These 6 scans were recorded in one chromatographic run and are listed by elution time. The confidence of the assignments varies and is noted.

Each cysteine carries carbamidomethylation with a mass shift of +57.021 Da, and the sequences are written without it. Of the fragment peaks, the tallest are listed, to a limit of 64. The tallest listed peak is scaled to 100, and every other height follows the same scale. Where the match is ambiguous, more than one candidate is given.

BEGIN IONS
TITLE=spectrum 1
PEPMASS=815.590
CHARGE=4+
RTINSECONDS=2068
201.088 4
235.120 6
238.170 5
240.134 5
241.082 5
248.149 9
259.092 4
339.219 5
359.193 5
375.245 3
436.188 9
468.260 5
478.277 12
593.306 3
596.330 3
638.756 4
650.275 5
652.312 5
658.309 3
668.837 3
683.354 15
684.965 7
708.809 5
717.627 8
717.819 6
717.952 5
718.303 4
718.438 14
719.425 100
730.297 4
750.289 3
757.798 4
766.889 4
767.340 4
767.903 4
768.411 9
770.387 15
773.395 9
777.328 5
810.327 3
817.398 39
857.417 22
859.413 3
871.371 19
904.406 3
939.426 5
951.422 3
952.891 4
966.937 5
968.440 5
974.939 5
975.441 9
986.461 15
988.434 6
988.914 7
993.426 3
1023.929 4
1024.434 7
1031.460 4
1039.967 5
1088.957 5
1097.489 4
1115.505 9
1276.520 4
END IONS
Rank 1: GSLTPHPAACDK[Label:2H(4)]DGQT[Phospho]DS[Phospho]AAEESSSQETSK[Label:2H(4)]
Estimated probability: 75%
Not ruled out: none found
Matched peaks:
238.170: y2
240.134: b3-H2O
339.219: y3
359.193: b4
468.260: y4
593.306: b6
683.354: y6
770.387: y7
857.417: y8
952.891: b18-H3PO4++
986.461: y9
1023.929: b20-H3PO4++
1024.434: b20-H3PO4++ 13C
1097.489: y10-H2O
1115.505: y10

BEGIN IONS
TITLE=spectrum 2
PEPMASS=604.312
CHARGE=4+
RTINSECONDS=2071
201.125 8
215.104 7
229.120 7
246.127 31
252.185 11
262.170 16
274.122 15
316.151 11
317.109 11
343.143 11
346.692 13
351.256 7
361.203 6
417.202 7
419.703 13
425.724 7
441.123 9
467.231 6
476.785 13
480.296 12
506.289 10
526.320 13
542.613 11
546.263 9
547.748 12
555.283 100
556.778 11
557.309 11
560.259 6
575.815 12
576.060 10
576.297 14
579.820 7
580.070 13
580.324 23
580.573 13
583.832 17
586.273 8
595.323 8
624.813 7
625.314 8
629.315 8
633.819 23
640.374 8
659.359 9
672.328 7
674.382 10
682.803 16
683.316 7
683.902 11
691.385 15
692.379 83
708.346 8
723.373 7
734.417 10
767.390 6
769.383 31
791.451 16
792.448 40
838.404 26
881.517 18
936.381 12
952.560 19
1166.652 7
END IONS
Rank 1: K[Label:2H(4)]ES[Phospho]K[Label:2H(4)]EEETSIDVAGK[Label:2H(4)]PNEVTK[Label:2H(4)]
Estimated probability: 40%
Not ruled out: K[Label:2H(4)]ESK[Label:2H(4)]EEETS[Phospho]IDVAGK[Label:2H(4)]PNEVTK[Label:2H(4)] [15%]
Matched peaks (top candidate):
252.185: y2
262.170: b2
351.256: y3
361.203: b6-H3PO4++
417.202: b10+++
425.724: b7-H3PO4++
480.296: y4
576.297: b10-H3PO4++
579.820: p-H3PO4++++
580.070: p-H3PO4++++ 13C
580.324: p-H3PO4++++ 13C2
580.573: p-H3PO4++++ 13C3
633.819: b11-H3PO4++
672.328: b5-H2O
674.382: y13-H2O++
682.803: b11++
691.385: y6

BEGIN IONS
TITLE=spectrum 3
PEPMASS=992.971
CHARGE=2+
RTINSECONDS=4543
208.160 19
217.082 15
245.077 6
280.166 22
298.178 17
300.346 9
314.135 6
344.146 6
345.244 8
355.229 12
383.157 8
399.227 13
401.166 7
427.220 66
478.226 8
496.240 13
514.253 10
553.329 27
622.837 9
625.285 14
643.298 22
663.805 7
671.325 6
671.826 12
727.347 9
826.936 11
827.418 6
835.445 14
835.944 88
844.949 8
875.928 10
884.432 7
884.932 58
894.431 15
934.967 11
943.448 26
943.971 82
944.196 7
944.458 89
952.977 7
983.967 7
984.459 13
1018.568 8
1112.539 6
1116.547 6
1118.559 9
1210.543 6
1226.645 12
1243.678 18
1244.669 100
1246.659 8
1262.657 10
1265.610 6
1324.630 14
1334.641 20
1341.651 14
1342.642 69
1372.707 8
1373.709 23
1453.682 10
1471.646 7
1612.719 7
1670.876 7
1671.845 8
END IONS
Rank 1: SEPSLEPESFR[Label:13C(6)]S[Phospho]PTFGK[Label:2H(4)]
Estimated probability: 98%
Not ruled out: none found
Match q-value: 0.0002 | Order not shown by the fragments: S1-E2, P7-E8, S9-R11, P13-T14, G16-K17
Matched peaks:
208.160: y2
217.082: b2
280.166: int. PSL-H2O
298.178: int. PSL
314.135: b3
355.229: y3
383.157: b4-H2O
401.166: b4
427.220: int. EPSL
496.240: b5-H2O
514.253: b5
553.329: y5
622.837: y11-H3PO4++
625.285: b6-H2O
643.298: b6
671.826: y11++
727.347: y12-H2O++
835.944: y15-H3PO4++
875.928: y15-H2O++
884.932: y15++
943.971: p-H3PO4++
983.967: p-H2O++
984.459: p-NH3++
1018.568: y9-H3PO4
1116.547: y9
1244.669: y11-H3PO4
1265.610: b11
1324.630: y11-H2O
1334.641: b12-H3PO4
1342.642: y11
1373.709: y12-H3PO4
1453.682: y12-H2O
1612.719: b14-H2O
1670.876: y15-H3PO4

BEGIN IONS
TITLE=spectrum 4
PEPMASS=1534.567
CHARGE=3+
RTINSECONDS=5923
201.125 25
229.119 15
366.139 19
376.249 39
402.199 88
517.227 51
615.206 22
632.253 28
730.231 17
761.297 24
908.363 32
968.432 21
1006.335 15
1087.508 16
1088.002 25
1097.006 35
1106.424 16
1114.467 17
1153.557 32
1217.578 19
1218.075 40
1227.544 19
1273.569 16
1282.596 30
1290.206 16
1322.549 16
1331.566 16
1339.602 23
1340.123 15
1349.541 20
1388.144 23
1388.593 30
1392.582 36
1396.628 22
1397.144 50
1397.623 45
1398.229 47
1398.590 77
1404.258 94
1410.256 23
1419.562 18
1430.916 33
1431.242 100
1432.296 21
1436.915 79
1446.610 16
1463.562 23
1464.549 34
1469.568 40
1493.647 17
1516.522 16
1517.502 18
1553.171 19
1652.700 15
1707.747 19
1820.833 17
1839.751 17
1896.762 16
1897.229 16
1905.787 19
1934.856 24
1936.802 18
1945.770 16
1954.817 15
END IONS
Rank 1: DLDEEGS[Phospho]EKELHENVLDKELEENDS[Phospho]ENS[Phospho]EFEDDGS[Phospho]EK
Estimated probability: 65%
Not ruled out: none found
Matched peaks:
201.125: a2
229.119: b2
402.199: y4-H3PO4
517.227: y5-H3PO4
615.206: y5
632.253: y6-H3PO4
730.231: y6
761.297: y7-H3PO4
908.363: y8-H3PO4
1006.335: y8
1114.467: b10-H3PO4
1217.578: b21-H3PO4++
1218.075: b21-H3PO4++ 13C
1227.544: b11-H3PO4
1322.549: b22-NH3++
1396.628: b24-H3PO4++
1493.647: b13-H3PO4
1839.751: y30-H3PO4++
1934.856: b17-H3PO4

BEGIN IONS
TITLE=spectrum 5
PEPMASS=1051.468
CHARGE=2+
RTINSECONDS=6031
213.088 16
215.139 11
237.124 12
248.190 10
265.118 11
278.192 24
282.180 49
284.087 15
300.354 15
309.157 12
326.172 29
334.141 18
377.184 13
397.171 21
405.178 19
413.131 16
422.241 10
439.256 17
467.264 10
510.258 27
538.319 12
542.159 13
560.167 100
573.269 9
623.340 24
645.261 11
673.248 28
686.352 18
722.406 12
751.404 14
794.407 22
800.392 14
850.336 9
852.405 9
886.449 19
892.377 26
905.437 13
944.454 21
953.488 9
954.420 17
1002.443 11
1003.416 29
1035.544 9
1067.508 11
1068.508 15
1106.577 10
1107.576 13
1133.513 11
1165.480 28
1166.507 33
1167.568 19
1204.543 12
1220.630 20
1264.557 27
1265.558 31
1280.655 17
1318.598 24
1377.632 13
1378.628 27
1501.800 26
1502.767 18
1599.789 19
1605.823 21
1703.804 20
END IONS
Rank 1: TYS[Phospho]APAINAIQGGSFES[Phospho]PK[Label:2H(4)]
Estimated probability: 80%
Not ruled out: T[Phospho]YSAPAINAIQGGSFES[Phospho]PK[Label:2H(4)] [5%]; TYS[Phospho]APAINAIQGGS[Phospho]FESPK[Label:2H(4)] [5%]
Matched peaks (top candidate):
237.124: a2
248.190: y2
265.118: b2
282.180: int. PAI
334.141: b3-H3PO4
405.178: b4-H3PO4
467.264: int. PAINA
573.269: b6-H3PO4
686.352: b7-H3PO4
751.404: y15-H3PO4++
794.407: y8-H3PO4
800.392: y15++
892.377: y8
1003.416: y9-NH3
1035.544: y10-H3PO4
1106.577: y11-H3PO4
1107.576: y11-H3PO4 13C
1133.513: y10
1204.543: y11
1220.630: y12-H3PO4
1318.598: y12
1501.800: y15-H3PO4
1599.789: y15

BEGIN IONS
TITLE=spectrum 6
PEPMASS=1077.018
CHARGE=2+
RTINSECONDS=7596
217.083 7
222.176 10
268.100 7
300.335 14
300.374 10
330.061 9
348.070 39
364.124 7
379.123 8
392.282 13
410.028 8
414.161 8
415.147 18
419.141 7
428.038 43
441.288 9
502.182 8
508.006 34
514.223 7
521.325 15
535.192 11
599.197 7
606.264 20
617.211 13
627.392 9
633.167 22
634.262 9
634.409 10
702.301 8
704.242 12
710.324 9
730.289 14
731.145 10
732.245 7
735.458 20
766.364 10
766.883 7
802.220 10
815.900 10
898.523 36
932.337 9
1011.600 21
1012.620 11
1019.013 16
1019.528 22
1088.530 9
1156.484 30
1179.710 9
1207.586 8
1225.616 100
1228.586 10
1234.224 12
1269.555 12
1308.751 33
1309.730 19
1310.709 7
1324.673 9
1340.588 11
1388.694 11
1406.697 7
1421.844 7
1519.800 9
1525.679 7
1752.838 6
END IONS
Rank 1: QSSESDIES[Phospho]VIYTIEAVAK[Label:2H(4)]
Estimated probability: 99%
Not ruled out: none found
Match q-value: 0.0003 | Order not shown by the fragments: Q1-D6, I7-V10, A16-V17, A18-K19
Matched peaks:
222.176: y2
392.282: y4
414.161: b4-H2O
415.147: b4-NH3
419.141: int. SESD
502.182: b5-NH3
521.325: y5
617.211: b6-NH3
634.409: y6
730.289: b7-NH3
735.458: y7
898.523: y8
1011.600: y9
1388.694: y12-H2O
1519.800: y13

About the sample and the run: The sample was obtained from Homo sapiens. SDS/TCEP lysis, SP3 digestion with Lys-C/trypsin, TiO2 then Fe-NTA phosphopeptide enrichment, high-pH C18 fractionation into 12 concatenated fractions; SILAC (light/medium/heavy) analysed on Q Exactive HF-X. The sample: strain: Jurkat (CD22BBz CAR clone) co-incubated with NALM6; material: cells; time: 15 min co-incubation; extract: phosphopeptides (TiO2 and Fe-NTA enrichment); fraction: high pH fraction 6. Protease used: trypsin. Fragment spectra were generated by HCD and measured on Q Exactive HF-X.